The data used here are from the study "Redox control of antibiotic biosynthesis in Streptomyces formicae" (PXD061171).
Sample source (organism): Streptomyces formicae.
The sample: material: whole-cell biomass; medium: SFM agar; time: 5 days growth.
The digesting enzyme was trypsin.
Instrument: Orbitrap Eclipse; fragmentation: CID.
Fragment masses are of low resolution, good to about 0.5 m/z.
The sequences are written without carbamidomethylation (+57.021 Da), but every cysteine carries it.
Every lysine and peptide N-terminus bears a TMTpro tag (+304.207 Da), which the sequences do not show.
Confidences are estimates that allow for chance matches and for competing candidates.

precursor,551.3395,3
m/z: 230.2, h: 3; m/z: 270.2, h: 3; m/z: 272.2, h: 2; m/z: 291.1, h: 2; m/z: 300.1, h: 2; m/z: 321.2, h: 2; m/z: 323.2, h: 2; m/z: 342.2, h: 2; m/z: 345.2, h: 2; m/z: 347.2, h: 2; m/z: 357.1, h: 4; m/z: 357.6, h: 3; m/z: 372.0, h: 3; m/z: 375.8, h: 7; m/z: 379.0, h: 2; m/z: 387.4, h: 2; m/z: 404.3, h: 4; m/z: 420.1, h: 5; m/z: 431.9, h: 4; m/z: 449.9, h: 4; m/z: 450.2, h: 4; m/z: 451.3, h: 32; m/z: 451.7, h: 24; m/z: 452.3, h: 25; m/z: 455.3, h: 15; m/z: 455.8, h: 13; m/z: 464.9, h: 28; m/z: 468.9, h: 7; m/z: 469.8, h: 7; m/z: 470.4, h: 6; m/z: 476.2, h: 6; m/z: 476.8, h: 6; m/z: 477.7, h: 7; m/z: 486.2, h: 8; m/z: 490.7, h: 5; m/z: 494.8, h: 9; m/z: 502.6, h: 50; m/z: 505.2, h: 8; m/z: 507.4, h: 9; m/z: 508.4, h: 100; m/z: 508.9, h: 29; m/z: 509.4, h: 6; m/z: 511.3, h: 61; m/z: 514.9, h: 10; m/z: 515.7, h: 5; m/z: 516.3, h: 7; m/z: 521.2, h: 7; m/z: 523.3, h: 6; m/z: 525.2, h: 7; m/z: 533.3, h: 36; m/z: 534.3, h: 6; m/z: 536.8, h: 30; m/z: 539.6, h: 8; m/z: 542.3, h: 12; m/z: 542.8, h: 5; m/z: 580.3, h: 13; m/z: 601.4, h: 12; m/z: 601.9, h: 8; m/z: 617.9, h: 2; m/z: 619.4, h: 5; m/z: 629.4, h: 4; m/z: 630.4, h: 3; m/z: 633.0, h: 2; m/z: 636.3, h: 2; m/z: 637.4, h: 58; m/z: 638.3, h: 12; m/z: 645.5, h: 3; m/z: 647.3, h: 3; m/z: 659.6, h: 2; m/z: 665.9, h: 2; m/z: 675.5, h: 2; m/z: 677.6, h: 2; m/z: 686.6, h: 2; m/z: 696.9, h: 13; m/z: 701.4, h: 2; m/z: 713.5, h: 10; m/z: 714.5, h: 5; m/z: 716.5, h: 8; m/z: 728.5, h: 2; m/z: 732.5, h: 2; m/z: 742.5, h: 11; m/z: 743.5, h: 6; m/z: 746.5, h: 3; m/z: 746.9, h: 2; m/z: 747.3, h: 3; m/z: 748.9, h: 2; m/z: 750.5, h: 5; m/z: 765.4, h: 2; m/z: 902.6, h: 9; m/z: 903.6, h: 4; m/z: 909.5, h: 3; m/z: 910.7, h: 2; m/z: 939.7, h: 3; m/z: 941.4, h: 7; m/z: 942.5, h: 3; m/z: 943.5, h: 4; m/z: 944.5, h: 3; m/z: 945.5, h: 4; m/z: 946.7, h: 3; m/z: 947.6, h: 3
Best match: QLVAWLGEK (0.90)
PTMs: only the fixed ones | Formula: C65[13C]14H128N14[15N]4O19 | Monoisotopic mass: 1650.9954 Da | Mass error: +0.8 ppm | Explained intensity: 34% | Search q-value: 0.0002 | Protein: Aminopeptidase N (KY5_1979c, A0A291Q691) | Observed mass: 1650.997 Da
Explained peaks: 451.3 [y1]; 580.3 [y2]; 637.4 [y3]; 750.5 [y4]; 645.5 [b3]; 716.5 [b4]; 902.6 [b5]; 451.7 [b5++]; 508.4 [b6++]; 536.8 [b7++]; 601.4 [b8++ or y8-H2O++]; 638.3 [y3 isotope]; 903.6 [b5 isotope]